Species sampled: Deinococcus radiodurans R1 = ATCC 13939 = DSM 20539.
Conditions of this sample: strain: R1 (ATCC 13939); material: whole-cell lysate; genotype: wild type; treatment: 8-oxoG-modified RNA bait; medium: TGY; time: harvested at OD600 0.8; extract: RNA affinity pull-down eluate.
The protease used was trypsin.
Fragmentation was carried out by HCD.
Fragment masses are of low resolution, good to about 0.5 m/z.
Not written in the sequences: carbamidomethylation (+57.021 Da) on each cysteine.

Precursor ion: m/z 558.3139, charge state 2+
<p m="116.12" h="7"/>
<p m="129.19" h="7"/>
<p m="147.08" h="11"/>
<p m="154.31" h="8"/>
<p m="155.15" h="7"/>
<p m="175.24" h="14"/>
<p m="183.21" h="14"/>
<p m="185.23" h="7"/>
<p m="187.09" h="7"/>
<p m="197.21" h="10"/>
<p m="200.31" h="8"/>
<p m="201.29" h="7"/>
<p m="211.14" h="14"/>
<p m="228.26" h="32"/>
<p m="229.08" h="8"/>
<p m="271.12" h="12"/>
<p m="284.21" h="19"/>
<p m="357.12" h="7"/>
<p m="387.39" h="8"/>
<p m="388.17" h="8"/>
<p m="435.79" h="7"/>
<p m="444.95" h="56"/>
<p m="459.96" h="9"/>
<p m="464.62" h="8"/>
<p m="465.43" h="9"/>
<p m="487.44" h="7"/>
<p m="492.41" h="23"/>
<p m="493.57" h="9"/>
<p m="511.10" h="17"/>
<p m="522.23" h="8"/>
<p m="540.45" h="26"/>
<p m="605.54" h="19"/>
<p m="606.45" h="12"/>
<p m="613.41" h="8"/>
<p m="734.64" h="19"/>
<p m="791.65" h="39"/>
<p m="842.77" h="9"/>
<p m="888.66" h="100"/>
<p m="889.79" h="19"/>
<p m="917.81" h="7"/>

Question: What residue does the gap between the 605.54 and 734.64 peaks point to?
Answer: With a residue mass of 129.04, glutamate (E) matches the gap of 129.10.

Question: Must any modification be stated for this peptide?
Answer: No, none to report.

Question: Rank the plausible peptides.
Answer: LNPGELGFLR [99%]

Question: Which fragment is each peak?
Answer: y1 175.24, y4 492.41, y5 605.54, y6 734.64, y7 791.65, y8 888.66, y8^2 444.95, b2 228.26, y7-H2O^2 387.39, y8-H2O^2 435.79, b2-NH3 211.14, a2 200.31, y4 M+1 493.57, y8 M+1 889.79